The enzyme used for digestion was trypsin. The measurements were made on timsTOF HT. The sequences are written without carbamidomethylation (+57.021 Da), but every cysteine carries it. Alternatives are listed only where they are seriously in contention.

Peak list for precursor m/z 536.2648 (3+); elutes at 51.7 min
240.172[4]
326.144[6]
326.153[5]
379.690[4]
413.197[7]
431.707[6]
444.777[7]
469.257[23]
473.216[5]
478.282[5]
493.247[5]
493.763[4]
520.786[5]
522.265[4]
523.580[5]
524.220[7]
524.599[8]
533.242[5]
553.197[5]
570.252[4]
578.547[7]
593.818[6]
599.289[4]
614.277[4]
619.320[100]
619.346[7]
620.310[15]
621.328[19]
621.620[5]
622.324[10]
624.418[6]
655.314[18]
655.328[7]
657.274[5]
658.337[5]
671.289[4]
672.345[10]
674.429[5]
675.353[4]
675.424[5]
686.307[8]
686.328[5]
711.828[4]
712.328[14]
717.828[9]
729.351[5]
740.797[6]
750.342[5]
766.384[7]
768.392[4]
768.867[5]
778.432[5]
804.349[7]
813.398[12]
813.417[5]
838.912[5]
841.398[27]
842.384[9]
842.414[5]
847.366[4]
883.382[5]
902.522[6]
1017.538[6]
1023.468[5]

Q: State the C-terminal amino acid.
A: It is lysine (K).

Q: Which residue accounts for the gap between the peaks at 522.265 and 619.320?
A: Difference 97.055, in line with proline (P) (residue mass 97.053).

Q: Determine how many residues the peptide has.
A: It has 13 residues.

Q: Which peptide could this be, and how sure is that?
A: AIFHADWFPNNFK
ID confidence: 0.99

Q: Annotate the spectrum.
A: int PNN 326.144, b4+ 469.257, int FPNN 473.216, y4+ 522.265, y5+ 619.320, b6+ 655.314, y11++ 711.828, y6+ 766.384, a7+ 813.398, b7+ 841.398

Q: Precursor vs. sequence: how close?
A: The calculated m/z is 536.2649, so the error is -0.2 ppm.

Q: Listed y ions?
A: y4, y5, y6 and y11.

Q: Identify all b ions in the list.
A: b4, b6 and b7.